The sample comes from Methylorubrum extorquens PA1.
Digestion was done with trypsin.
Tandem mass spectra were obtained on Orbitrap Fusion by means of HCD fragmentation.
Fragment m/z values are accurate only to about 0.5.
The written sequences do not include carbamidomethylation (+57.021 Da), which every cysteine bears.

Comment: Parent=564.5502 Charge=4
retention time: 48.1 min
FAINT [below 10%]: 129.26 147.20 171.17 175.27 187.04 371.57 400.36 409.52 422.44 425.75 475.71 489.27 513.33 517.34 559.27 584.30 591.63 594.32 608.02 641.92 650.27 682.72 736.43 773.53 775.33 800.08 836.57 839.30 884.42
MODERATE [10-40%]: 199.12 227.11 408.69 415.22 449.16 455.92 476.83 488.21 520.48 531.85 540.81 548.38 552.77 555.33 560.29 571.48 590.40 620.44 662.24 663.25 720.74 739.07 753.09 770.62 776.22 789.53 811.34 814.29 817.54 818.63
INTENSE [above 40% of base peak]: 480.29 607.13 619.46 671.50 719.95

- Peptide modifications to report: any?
  None.

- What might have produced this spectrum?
  RYEVAPTPEATAPLREAVER
How sure: secure

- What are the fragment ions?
  y1 (175.27) | y10 2+ (571.48) | y11 2+ (607.13) | y12 2+ (671.50) | y13 2+ (719.95) | y13 3+ (480.29) | y14 2+ (770.62) | b3 (449.16) | b4 (548.38) | b5 (619.46) | b7 (817.54) | parent-H2O 4+ (560.29) | b5 M+1 (620.44) | b7 M+1 (818.63)

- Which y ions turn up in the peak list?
  y1, y10, y11, y12, y13 and y14.

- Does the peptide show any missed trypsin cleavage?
  The count is 2, after R1 and R15.

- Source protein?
  Aldo/keto reductase (BK022_13765, A0A1S1P3H4), residues 43 to 62.

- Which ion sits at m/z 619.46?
  The peak at m/z 619.46 is b5: the first 5 residues (RYEVA), charge 1+.